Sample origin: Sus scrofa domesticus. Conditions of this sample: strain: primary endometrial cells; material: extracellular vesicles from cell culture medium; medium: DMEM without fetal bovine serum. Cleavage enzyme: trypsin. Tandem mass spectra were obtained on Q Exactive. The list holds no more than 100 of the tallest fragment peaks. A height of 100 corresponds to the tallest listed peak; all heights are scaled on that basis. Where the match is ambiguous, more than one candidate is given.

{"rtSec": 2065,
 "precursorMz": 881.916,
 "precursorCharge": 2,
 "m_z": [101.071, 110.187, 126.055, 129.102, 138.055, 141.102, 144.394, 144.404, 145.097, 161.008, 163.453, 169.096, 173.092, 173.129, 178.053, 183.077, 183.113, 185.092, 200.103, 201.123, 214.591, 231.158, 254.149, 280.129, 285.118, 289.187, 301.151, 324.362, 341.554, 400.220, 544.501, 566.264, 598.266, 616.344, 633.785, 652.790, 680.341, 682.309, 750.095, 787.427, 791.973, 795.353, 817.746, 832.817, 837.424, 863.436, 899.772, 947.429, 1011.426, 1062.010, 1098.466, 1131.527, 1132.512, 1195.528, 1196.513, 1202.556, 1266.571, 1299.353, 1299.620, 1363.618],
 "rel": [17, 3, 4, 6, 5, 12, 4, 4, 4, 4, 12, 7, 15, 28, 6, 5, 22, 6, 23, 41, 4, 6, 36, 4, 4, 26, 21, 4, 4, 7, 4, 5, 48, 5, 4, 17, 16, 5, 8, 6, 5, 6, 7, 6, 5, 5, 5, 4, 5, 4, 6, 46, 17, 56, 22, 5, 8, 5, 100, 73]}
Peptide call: VTAQPAPSSEDLSM[Oxidation]ASR
Confidence: 0.99
Other candidates: n/a
Modified residues: oxidation on M14
Formula: C71H119N21O29S
Monoisotopic mass: 1761.8203 Da
Matched intensity: 74%
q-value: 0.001
Neutral mass: 1761.817 Da
Order not fixed by the main ion series: V1-T2, A3-Q4, S9-E10, L12-R17
Peak labels: 1299.620 -> y13-CH4SO, 1363.618 -> y13, 1195.528 -> y11, 598.266 -> y11^2, 1131.527 -> y11-CH4SO, 201.123 -> b2, 254.149 -> b3-H2O, 173.129 -> a2, 200.103 -> internal AQ, 183.113 -> b2-H2O, 301.151 -> internal TAQ, 101.071 -> immonium Q, 680.341 -> y6, 173.092 -> internal TA, 141.102 -> internal PA-CO, 1266.571 -> y12, 169.096 -> internal PA, 400.220 -> b4, 795.353 -> y7, 185.092 -> internal PS, 1098.466 -> y10, 1011.426 -> y9, 682.309 -> y13^2, 566.264 -> y11-CH4SO^2, 1202.556 -> y12-CH4SO, 616.344 -> y6-CH4SO, 145.097 -> internal TA-CO, 633.785 -> y12^2